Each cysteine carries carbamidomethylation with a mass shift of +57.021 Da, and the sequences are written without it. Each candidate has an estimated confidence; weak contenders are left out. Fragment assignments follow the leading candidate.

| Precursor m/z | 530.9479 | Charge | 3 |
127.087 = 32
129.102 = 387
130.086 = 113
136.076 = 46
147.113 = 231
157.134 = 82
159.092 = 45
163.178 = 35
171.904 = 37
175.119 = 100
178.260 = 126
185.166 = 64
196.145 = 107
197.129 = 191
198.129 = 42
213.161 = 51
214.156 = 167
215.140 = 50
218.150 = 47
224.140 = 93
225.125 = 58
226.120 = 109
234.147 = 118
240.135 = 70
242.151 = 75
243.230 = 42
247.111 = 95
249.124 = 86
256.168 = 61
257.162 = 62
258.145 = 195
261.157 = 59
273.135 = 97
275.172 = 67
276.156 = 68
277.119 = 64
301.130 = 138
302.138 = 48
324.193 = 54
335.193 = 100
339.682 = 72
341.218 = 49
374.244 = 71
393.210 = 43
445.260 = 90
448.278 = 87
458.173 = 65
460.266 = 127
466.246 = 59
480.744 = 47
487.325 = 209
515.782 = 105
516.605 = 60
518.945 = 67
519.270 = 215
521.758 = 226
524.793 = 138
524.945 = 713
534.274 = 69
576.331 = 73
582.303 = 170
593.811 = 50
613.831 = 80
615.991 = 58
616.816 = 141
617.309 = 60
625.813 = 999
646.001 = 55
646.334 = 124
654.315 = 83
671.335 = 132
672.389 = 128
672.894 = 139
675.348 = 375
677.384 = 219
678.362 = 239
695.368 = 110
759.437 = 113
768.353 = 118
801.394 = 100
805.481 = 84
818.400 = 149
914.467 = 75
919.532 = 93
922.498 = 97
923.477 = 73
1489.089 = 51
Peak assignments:
y1-H2O	129.102
y1-NH3	130.086
y1	147.113
y3-H2O²⁺	159.092
internal LV-CO	185.166
internal LT-H2O	197.129
internal LV	213.161
a2	214.156
internal LT	215.140
b2-H2O	224.140
b2-NH3	225.125
y2	234.147
b2	242.151
internal VSD	302.138
b3-NH3	324.193
y3	335.193
b3	341.218
y4	448.278
y8²⁺	460.266
y9-H2O²⁺	515.782
y9²⁺	524.793
parent-H2O³⁺	524.945
y5	576.331
y10²⁺	582.303
y11-H2O²⁺	616.816
y11-NH3²⁺	617.309
y11²⁺	625.813
b6-H2O	654.315
y12²⁺	675.348
y6	677.384
b7-H2O	768.353
y7	805.481
b8	914.467
y8	919.532
Peptide call: QLVSDENKTQLTSK, 99%
Calculated mass: 1589.8261 Da
Share of listed intensity explained: 53%
Bonds covered: 12 of 13
Protein's organism: Mus musculus
Neutral mass: 1589.822 Da
Order taken from the database: Q1-L2

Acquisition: The sample material stems from Mus musculus. Recorded for this sample: material: kidney; time: adult; extract: 80S ribosome (monosome) proteins. The peptides come from proteins digested with trypsin. For these measurements the instrument was Orbitrap Fusion Lumos and fragmentation was done by HCD.